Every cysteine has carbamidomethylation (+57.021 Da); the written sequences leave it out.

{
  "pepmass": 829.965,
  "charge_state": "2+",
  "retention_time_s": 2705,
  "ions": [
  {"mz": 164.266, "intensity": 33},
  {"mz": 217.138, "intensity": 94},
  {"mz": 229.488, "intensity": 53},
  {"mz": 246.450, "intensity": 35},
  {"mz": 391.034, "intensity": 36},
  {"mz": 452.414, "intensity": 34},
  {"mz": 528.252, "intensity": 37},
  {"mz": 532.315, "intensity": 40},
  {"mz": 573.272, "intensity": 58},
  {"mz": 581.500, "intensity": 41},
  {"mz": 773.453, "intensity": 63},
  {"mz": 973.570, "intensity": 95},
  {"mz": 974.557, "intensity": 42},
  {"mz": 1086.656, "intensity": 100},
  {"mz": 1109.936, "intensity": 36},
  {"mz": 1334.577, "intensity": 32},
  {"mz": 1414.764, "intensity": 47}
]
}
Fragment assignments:
a2	217.138
y5	532.315
b5	573.272
y7	773.453
y9	973.570
y10	1086.656
Proposed peptides:
#1 MIDNVISLIQGTLNK (0.90)
Modifications: none; Calculated monoisotopic mass: 1657.9073 Da; Share of listed intensity explained: 51%; Backbone bonds with an ion: 4 of 14; Neutral mass: 1657.915 Da; Order not shown by the fragments: M1-V5, S7-L8, I9-Q10, G11-K15

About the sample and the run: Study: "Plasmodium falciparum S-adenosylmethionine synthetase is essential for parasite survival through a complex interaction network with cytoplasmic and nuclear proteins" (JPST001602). Sample conditions: organism: Plasmodium falciparum; strain: NF54; extract: streptavidin pull-down of biotinylated proteins; method: nanoLC-MS/MS Orbitrap Exploris 480 DDA positive mode. Digestion of the proteins employed trypsin. How were the ions fragmented? By HCD.